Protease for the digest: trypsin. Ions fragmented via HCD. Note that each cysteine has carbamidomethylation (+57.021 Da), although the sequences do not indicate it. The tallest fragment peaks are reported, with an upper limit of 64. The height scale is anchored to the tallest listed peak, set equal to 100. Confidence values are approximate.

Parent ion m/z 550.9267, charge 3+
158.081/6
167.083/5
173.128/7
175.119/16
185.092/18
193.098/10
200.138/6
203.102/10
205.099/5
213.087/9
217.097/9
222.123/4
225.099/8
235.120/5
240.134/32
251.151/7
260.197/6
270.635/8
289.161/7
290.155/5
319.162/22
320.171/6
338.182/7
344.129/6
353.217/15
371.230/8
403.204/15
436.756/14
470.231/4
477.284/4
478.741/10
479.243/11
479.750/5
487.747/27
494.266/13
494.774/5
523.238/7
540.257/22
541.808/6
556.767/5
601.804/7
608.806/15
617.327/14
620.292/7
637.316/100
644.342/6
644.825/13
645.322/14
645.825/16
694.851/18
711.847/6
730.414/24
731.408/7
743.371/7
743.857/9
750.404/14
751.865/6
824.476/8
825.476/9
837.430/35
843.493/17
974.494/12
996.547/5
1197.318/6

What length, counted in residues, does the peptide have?
Residues: 14.

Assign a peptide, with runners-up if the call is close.
ETMSDIHSIPHNNR
Reliability: firm

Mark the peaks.
637.32 y_5, 837.43 y_7, 487.75 y_8++, 319.16 y_5++, 540.26 y_4, 175.12 y_1, 645.83 y_11++ iso1, 403.20 y_3, 645.32 y_11++, 750.40 y_6, 974.49 y_8, 479.24 y_8-NH3++, 203.10 a_2, 478.74 y_8-H2O++, 213.09 b_2-H2O, 270.64 y_4++, 225.10 int HS, 251.15 int IH, 289.16 y_2, 523.24 y_4-NH3, 620.29 y_5-NH3, 601.80 y_10++, 338.18 int IHS, 344.13 b_3-H2O, 320.17 int IHS-H2O, 235.12 int PH

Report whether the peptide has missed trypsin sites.
None.